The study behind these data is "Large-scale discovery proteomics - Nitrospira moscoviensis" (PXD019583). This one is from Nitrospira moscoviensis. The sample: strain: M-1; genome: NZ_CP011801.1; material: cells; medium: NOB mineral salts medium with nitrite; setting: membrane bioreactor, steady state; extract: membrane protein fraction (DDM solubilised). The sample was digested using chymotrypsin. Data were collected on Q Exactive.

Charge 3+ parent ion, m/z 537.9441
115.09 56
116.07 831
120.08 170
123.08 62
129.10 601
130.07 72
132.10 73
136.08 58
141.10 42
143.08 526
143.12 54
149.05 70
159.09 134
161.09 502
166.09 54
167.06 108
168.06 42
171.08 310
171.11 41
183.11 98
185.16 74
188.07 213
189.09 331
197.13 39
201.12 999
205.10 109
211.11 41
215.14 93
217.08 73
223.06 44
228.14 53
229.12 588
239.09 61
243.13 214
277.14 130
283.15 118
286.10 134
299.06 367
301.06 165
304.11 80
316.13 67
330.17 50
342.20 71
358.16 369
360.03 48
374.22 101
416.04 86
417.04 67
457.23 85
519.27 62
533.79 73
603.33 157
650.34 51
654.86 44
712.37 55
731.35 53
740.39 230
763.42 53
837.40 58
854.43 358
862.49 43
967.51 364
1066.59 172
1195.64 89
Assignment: STDLEVLNHRLEW
Confidence in the match: confident
Mods: none
Formula: C71H110N20O23
Calculated monoisotopic mass: 1610.8053 Da
Error: +3.2 ppm
Backbone bonds with an ion: 9 of 12
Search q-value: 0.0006
Organism: Nitrospira moscoviensis
Neutral mass: 1610.810 Da
Stretches of unproven order: S1-T2, R10-E12
Fragment assignments:
159.09 imm. W
161.09 a2
171.08 b2-H2O
189.09 b2
205.10 y1
286.10 b3-H2O
304.11 b3
316.13 y2-H2O
330.17 int TDL
342.20 int LEV
358.16 int DLE
457.23 int DLEV
533.79 y8++
603.33 y4
654.86 y10++
712.37 y11++
740.39 y5
837.40 y6-NH3
854.43 y6
967.51 y7
1066.59 y8
1195.64 y9